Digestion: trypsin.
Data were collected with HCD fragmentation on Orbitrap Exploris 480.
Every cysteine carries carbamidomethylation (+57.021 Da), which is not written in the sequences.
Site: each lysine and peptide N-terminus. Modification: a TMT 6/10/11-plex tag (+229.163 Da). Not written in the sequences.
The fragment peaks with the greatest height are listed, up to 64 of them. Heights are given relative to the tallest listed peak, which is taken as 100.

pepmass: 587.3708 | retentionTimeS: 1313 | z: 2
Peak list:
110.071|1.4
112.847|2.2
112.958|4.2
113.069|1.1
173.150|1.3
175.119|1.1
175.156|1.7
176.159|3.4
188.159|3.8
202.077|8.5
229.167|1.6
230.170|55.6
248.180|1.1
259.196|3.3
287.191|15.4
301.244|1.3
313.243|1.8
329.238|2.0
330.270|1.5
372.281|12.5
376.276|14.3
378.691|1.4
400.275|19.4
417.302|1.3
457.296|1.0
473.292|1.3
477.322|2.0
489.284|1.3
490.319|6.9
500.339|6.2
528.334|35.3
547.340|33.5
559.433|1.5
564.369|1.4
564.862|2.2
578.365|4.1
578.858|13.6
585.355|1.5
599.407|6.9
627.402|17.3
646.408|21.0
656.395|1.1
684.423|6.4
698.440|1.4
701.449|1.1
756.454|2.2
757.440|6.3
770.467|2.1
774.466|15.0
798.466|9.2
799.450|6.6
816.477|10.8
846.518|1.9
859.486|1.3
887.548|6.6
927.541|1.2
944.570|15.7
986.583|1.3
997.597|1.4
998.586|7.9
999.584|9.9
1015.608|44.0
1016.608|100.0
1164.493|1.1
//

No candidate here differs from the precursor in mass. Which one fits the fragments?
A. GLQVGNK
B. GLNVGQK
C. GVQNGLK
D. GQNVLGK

GLQVGNK (A).

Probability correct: 99%
What each peak is:
230.170,whole tag
259.196,a1
287.191,b1
372.281,a2
376.276,y1
400.275,b2
473.292,y2-NH3
490.319,y2
500.339,a3
528.334,b3
547.340,y3
578.365,p-H2O 2+
578.858,p-NH3 2+
599.407,a4
627.402,b4
646.408,y4
684.423,b5
757.440,y5-NH3
770.467,a6
774.466,y5
798.466,b6
887.548,y6